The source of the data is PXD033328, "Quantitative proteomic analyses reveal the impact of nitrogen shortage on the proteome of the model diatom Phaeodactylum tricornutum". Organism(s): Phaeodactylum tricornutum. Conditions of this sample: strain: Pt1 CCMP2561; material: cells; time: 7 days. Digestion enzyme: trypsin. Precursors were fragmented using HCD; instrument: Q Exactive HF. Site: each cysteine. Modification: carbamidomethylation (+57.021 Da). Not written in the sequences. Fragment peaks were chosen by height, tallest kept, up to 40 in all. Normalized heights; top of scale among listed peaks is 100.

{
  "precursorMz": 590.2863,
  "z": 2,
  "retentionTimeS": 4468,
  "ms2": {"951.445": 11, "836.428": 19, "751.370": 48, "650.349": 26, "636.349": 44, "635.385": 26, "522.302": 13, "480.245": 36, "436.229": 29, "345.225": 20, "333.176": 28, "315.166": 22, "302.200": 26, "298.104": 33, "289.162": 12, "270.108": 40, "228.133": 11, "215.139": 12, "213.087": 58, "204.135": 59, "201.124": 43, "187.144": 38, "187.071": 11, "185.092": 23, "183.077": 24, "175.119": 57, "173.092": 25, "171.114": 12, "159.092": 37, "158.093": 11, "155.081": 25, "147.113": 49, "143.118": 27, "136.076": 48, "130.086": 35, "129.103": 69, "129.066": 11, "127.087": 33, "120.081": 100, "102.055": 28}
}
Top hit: EADLDSLFGGR
Match probability: 99%
PTMs: none
Formula: C50H78N14O19
Monoisotopic mass: 1178.5568 Da
Mass error: +1.1 ppm
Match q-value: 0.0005
Species: Phaeodactylum tricornutum
Ion assignments:
mz,ion
102.055,a1
120.081,imm F
158.093,y1-NH3
173.092,a2
175.119,y1
183.077,b2-H2O
289.162,y3
298.104,b3-H2O
436.229,y4
636.349,y6
751.370,y7